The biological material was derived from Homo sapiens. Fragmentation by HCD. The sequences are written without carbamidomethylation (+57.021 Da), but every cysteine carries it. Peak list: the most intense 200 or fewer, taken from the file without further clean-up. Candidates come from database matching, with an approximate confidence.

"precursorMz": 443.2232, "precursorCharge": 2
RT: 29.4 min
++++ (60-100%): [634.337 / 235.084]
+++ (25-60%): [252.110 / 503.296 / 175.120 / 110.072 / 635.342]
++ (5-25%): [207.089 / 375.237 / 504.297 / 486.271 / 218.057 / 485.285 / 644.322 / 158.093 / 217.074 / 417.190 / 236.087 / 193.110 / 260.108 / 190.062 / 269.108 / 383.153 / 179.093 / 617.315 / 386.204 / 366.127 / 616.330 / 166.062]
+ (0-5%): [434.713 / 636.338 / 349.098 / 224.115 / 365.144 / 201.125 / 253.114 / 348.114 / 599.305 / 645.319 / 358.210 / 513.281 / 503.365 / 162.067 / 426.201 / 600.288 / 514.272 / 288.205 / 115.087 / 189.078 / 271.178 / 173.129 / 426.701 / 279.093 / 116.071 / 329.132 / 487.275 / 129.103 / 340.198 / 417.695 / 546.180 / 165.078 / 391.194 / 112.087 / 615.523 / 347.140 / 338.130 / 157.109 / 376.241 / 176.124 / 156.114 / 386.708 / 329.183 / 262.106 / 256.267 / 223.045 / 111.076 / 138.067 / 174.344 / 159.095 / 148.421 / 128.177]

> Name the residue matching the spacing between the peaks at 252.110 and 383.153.
A residue mass of 131.040, that of methionine (M), matches the observed gap of 131.043.

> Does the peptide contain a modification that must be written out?
No.

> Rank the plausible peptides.
NHMQSLR (99%)

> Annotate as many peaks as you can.
175.12 y(1)
288.21 y(2)
375.24 y(3)
503.30 y(4)
634.34 y(5)
386.20 y(6)++
252.11 b(2)
383.15 b(3)
157.11 y(1)-H2O
158.09 y(1)-NH3
271.18 y(2)-NH3
358.21 y(3)-NH3
485.29 y(4)-H2O
486.27 y(4)-NH3
616.33 y(5)-H2O
617.32 y(5)-NH3
235.08 b(2)-NH3
365.14 b(3)-H2O
366.13 b(3)-NH3
224.12 a(2)
434.71 p-NH3++
173.13 internal-SL-CO
201.13 internal-SL
260.11 internal-MQ
269.11 internal-HM
329.13 internal-MQS-H2O
329.18 internal-QSL
347.14 internal-MQS
110.07 H immonium
112.09 R-NH3 immonium
111.08 H immonium isotope
159.10 y(1)-NH3 isotope
176.12 y(1) isotope
236.09 b(2)-NH3 isotope
253.11 b(2) isotope
376.24 y(3) isotope
386.71 y(6)++ isotope
487.28 y(4)-NH3 isotope
504.30 y(4) isotope
635.34 y(5) isotope